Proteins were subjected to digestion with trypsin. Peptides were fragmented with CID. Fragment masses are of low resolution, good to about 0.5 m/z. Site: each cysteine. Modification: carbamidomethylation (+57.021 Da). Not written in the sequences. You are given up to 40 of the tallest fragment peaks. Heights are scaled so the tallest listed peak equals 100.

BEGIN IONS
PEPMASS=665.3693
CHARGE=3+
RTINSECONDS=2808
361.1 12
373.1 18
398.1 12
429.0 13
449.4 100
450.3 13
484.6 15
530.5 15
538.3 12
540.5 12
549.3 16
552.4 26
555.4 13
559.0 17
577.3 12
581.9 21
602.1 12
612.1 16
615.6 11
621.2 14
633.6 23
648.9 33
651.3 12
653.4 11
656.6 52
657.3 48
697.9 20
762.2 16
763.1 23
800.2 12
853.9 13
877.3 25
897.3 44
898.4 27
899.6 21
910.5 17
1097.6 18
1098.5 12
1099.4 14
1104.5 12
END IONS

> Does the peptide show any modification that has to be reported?
Nope.

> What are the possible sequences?
KIGVIGWGSQAPAQAQNLR 99%

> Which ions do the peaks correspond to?
- y8 2+ or b9 2+, 449.4
- y8, 897.3
- y17 2+, 877.3
- b13 2+, 633.6
- b11, 1097.6
- b18 2+, 910.5
- y9 2+, 484.6
- y4, 530.5
- y12 2+, 621.2
- b17 2+, 853.9
- y7, 800.2
- b4, 398.1
- b11 iso1, 1098.5